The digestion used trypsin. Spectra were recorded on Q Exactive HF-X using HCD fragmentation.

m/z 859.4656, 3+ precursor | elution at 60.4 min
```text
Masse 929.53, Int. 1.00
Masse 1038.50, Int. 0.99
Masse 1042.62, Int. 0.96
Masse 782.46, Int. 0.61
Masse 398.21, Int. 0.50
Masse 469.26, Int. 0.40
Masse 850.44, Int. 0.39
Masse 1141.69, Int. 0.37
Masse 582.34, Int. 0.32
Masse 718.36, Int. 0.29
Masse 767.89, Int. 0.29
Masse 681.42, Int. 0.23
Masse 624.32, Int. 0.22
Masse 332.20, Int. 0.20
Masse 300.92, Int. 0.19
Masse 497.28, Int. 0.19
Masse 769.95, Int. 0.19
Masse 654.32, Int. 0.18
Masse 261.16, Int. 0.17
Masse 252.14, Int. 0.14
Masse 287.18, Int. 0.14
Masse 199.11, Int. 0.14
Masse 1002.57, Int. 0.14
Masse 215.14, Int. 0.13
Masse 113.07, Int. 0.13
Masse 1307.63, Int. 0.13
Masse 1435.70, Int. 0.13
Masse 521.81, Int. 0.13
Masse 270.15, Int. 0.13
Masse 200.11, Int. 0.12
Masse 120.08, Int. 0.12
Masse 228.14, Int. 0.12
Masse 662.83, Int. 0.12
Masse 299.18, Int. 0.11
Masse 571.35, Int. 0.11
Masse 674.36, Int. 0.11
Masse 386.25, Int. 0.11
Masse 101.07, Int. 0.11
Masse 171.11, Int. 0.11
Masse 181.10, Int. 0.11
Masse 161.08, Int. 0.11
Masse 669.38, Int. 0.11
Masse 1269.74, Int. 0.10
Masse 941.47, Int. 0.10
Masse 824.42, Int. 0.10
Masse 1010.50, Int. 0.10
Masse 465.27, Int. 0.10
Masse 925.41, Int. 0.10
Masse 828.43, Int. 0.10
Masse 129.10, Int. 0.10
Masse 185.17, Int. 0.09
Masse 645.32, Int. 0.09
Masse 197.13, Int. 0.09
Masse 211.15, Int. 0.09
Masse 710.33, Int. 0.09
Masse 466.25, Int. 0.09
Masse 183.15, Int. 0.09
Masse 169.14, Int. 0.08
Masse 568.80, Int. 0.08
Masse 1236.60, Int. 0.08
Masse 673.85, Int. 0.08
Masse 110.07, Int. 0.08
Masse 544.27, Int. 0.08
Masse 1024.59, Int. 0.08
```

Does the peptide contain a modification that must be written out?
No reportable modification.

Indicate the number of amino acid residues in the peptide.
Residue count: 26.

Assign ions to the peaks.
y3 +GGK = 261.16, y4 +A = 332.20, y5 +H = 469.26, y6 +L = 582.34, y7 +V = 681.42, y8 +T = 782.46, y9 +F = 929.53, y9(2+) = 465.27, y10 +I = 1042.62, y10(2+) = 521.81, y11 +V = 1141.69, y11(2+) = 571.35, y12 +Q = 1269.74, y15(2+) +PTA = 769.95, y20(2+) = 1002.57, b7 = 710.33, b10 +ASG = 925.41, b11 +I = 1038.50, b13 +PT = 1236.60, b14 +A = 1307.63, b14(2+) = 654.32, b15 +Q = 1435.70, b15(2+) = 718.36, b16(2+) +V = 767.89, y1-H2O = 129.10, y10-H2O = 1024.59, b14-H2O(2+) = 645.32, a2 = 161.08, a11 = 1010.50, internal PV-CO = 169.14, internal GI = 171.11, internal PT-H2O = 181.10, internal IP-CO = 183.15, internal PV = 197.13, internal PT = 199.11, internal AQ = 200.11, internal IP = 211.15, internal QV = 228.14, internal PTA-H2O = 252.14, internal PTA = 270.15, internal AQV = 299.18, internal PTAQ = 398.21, internal PTAQV = 497.28, Imm-Q = 101.07, Imm-H = 110.07, Imm-F = 120.08

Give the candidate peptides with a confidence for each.
GMPVGMHASGIPTAQVIFTVLHAGGK
Reliability: very high
Alternative assignments: none close

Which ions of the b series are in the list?
b7, b10, b11, b13, b14, b15 and b16.

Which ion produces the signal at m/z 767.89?
The signal at m/z 767.89 corresponds to b16(2+), namely the first 16 residues (GMPVGMHASGIPTAQV), charge 2+.

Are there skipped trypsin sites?
No site was missed.

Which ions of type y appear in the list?
y3, y4, y5, y6, y7, y8, y9, y10, y11, y12, y15 and y20.